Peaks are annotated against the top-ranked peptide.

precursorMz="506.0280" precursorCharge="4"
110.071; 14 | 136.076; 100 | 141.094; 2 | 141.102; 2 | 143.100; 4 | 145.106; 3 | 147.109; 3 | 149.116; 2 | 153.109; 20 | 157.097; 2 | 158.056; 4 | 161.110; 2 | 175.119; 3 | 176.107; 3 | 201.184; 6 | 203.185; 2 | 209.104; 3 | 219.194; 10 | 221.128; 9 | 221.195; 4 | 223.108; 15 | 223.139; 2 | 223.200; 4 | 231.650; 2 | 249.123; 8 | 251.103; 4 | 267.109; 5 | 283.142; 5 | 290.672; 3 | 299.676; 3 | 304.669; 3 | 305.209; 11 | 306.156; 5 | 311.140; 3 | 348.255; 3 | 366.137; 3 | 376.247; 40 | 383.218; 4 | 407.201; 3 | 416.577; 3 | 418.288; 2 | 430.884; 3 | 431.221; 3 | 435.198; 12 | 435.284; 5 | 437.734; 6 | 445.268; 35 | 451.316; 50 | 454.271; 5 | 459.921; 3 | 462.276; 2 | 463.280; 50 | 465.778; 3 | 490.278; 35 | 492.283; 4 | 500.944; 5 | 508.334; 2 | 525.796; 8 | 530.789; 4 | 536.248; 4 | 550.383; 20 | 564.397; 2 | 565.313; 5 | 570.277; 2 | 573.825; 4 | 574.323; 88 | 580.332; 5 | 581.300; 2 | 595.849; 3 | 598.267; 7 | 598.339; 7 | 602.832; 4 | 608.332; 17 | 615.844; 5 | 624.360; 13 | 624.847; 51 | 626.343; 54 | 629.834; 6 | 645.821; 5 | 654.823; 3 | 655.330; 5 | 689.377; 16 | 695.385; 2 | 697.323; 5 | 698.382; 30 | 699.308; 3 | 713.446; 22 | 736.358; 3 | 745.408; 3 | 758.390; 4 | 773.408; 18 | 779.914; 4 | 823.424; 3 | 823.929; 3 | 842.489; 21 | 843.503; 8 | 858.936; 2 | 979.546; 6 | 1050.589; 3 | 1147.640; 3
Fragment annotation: 136.076 is Y immonium; 574.323 is y7^2; 626.343 is b3; 624.847 is y8^2; 451.316 is y1; 463.280 is b2; 376.247 is b1; 490.278 is y5^2; 445.268 is b2-H2O; 698.382 is y9^2; 713.446 is y3; 842.489 is y4; 550.383 is y2; 773.408 is b4; 608.332 is b3-H2O; 689.377 is y9-H2O^2; 223.108 is int SY-CO; 110.071 is H immonium; 435.198 is int PAHE; 305.209 is tag ion; 221.128 is int FT-CO; 525.796 is y6^2; 249.123 is int FT; 979.546 is y5; 435.284 is a2; 306.156 is int PAH; 267.109 is int HE; 645.821 is b9-H2O^2; 655.330 is b9^2 M+1; 697.323 is int PAHEYV; 283.142 is int YF-CO; 615.844 is y8-H2O^2; 565.313 is y7-H2O^2; 779.914 is y10^2; 251.103 is int SY; 383.218 is y7^3; 654.823 is b9^2; 1147.640 is y7; 823.929 is y11^2 M+1; 407.201 is int TPAH; 736.358 is b10^2; 311.140 is int YF; 1050.589 is y6; 209.104 is int AH; 348.255 is a1; 823.424 is y11^2; 581.300 is b8-H2O^2
Plausible peptides:
1) [iTRAQ8plex]-ASYFTPAHEYVK[iTRAQ8plex], 99%
PTMs: an iTRAQ 8-plex tag on the N-terminus and an iTRAQ 8-plex tag on K12 | Formula: C81[13C]14H141N21[15N]2O25 | Monoisotopic mass: 2020.0879 Da | Matched intensity: 79% | Bond coverage: 11 of 11 | Specificity: one end was not made by the enzyme | Order not fixed by the main ion series: none

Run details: The sample was sourced from Phaeodactylum tricornutum. Recorded for this sample: material: cells. Protease used: trypsin. Which instrument? LTQ Orbitrap Velos.